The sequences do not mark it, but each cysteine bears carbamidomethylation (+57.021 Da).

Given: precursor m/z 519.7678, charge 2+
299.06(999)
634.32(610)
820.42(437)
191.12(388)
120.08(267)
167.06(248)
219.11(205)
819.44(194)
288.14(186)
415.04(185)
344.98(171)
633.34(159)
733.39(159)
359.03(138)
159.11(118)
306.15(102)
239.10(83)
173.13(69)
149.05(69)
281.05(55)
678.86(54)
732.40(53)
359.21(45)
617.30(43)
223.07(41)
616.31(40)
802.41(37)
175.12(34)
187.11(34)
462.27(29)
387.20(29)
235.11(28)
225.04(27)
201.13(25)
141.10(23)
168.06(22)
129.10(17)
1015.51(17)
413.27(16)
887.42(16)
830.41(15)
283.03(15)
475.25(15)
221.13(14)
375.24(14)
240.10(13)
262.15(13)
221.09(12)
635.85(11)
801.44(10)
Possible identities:
1) AFSVN(+0.98)GSLSR - 99%
Mods: deamidation on N5
Elemental formula: C44H71N13O16
Monoisotopic mass: 1037.5142 Da
Precursor error: +6.6 ppm
Cleavages seen: 7 of 9
Protein: Zinc finger protein 23 (ZNF23, P17027)
Location: 260-269
Measured neutral mass: 1037.521 Da
Order not fixed by the main ion series: A1-F2, N5-G6
Fragment ions:
mz,ion
175.12,y1+
262.15,y2+
375.24,y3+
462.27,y4+
634.32,y6+
733.39,y7+
820.42,y8+
219.11,b2+
306.15,b3+
616.31,y6-H2O+
617.30,y6-NH3+
802.41,y8-H2O+
475.25,y9-H2O++
288.14,b3-H2O+
387.20,b4-H2O+
191.12,a2+
159.11,internal SV-CO
173.13,internal SL-CO
187.11,internal SV
201.13,internal SL
235.11,internal FS
120.08,Imm-F

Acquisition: Sample origin: Homo sapiens. The enzyme used for digestion was trypsin. How were the ions fragmented? By HCD.